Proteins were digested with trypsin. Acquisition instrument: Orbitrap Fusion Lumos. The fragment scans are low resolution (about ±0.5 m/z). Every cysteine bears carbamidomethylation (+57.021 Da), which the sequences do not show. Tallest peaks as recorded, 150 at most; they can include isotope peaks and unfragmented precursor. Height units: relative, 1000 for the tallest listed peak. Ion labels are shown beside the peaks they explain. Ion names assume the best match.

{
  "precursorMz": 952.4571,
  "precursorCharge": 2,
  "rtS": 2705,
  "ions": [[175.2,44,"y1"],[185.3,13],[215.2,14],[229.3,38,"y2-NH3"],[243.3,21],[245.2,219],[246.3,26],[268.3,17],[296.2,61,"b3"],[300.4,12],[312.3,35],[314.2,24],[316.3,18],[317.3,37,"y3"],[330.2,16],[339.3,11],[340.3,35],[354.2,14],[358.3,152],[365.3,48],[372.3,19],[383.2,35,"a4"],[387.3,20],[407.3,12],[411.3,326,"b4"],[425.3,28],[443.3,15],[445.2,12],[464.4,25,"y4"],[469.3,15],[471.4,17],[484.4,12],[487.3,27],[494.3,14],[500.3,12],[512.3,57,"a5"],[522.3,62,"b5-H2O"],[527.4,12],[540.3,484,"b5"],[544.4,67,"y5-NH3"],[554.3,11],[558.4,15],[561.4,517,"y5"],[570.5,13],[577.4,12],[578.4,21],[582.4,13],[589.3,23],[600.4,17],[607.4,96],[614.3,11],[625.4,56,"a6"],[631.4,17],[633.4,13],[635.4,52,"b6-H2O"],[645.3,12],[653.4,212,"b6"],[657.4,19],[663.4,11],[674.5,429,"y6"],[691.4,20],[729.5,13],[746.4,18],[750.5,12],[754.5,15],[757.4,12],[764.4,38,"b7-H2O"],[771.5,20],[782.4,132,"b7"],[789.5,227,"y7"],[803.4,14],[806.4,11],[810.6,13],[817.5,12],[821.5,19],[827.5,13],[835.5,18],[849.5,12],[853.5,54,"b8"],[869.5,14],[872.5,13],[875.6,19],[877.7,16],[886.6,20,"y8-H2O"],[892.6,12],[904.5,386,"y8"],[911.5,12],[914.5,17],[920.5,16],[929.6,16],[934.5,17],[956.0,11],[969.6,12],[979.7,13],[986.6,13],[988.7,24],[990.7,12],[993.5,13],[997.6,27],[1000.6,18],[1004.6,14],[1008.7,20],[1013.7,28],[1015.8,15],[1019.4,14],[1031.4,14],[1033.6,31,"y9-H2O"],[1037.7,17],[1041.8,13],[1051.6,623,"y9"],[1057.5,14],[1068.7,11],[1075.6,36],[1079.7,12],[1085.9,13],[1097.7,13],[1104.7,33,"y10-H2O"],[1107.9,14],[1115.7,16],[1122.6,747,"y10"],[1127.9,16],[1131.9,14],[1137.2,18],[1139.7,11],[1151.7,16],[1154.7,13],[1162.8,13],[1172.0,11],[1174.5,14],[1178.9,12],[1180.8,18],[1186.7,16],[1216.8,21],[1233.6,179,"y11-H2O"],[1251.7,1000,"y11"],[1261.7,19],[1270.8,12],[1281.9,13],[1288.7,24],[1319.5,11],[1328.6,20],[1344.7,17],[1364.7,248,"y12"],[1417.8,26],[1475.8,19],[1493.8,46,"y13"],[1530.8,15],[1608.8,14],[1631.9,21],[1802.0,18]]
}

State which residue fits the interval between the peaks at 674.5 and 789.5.
The gap amounts to 115.0; the matching residue is aspartate (D) at residue mass 115.0.

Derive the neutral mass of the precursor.
It comes to 1902.900 Da, via (m/z − 1.00728) × 2.

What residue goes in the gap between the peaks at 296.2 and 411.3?
The residue matching the gap of 115.1 is aspartate (D), residue mass 115.0.

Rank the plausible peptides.
(-17.03)-QALDEIEAFDDLPFAAR (confidence 0.99)

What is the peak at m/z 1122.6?
m/z 1122.6 is y10: the last 10 residues (AFDDLPFAAR), charge 1+.

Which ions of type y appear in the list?
y1, y3, y4, y5, y6, y7, y8, y9, y10, y11, y12 and y13.

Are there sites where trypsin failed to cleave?
Zero missed sites.

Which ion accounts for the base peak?
The peak at m/z 1251.7 is y11: the last 11 residues (EAFDDLPFAAR), charge 1+.